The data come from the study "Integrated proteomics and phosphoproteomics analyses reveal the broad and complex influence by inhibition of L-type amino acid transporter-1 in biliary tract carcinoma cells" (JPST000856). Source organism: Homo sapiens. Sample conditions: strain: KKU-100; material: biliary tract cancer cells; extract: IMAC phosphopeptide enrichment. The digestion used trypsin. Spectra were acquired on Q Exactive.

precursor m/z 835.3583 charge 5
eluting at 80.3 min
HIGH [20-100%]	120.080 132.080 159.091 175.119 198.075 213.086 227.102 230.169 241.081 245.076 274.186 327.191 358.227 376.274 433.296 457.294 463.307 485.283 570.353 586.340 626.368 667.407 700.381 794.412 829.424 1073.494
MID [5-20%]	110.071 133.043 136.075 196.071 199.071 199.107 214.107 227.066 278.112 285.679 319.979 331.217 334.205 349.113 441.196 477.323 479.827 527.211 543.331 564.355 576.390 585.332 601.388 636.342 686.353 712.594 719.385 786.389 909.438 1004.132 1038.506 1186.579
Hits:
1) [TMT6plex]-GAVENEEDLPELS[Phospho]DS[Phospho]GDEAAWEDEDDADLPHGK[TMT6plex]: fairly high
Precursor mass error: +4.8 ppm
Explained intensity: 43%
Source protein: Protein arginine N-methyltransferase 3 (PRMT3, O60678)
Neutral mass: 4171.755 Da
Order not fixed by the main ion series: G1-A2, E7-D8, P10-L29
Fragment assignments:
m/z 110.071: H immonium
m/z 159.091: W immonium
m/z 230.169: whole tag
m/z 285.679: y3(2+)
m/z 334.205: y4(2+)
m/z 358.227: b2
m/z 376.274: y1
m/z 433.296: y2
m/z 457.294: b3
m/z 570.353: y3
m/z 586.340: b4
m/z 667.407: y4
m/z 700.381: b5
m/z 829.424: b6
m/z 1073.494: b8
m/z 1186.579: b9